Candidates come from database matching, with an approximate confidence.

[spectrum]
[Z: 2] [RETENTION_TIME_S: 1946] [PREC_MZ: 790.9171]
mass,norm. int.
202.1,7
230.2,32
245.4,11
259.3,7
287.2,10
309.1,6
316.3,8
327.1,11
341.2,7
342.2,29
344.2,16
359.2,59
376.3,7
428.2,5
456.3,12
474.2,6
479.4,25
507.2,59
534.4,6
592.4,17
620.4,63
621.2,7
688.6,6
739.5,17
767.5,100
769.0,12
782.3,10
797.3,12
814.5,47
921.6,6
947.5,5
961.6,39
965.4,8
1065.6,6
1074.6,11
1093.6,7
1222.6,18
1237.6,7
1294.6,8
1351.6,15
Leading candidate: (tmt)-GGYIFPTQEPSR [99%]
Mods: a TMT 6/10/11-plex tag on the N-terminus | Formula: C69[13C]4H110N17[15N]O21 | Calculated mass: 1579.8197 Da | Precursor mass error: -0.1 ppm | Backbone bonds with an ion: 8 of 11
Assigned peaks: 767.5 -> b(5); 620.4 -> b(4); 507.2 -> b(3); 359.2 -> y(3); 814.5 -> y(7); 961.6 -> y(8); 342.2 -> y(3)-NH3; 479.4 -> a(3); 1222.6 -> b(9); 592.4 -> a(4); 739.5 -> a(5); 344.2 -> b(2); 1074.6 -> y(9); 287.2 -> b(1); 1294.6 -> y(11); 316.3 -> a(2); 965.4 -> b(7); 259.3 -> a(1); 1237.6 -> y(10); 621.2 -> b(4) 13C; 1093.6 -> b(8); 341.2 -> y(3)-H2O; 1065.6 -> a(8); 947.5 -> b(7)-H2O

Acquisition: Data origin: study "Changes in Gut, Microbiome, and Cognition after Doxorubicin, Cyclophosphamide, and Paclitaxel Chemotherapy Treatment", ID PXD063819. Species sampled: Mus musculus. Mice were treated with chemotherapy (doxorubicin, cyclophosphamide and paclitaxel) to relate intestinal inflammation, gut microbiome changes and cognitive changes. Proteins were quantified in one TMT multiplex combining treated and control samples, split into basic-pH super-fractions. The peptides come from proteins digested with trypsin. The measurements were made on Orbitrap Eclipse. The fragment scans are low resolution (about ±0.5 m/z).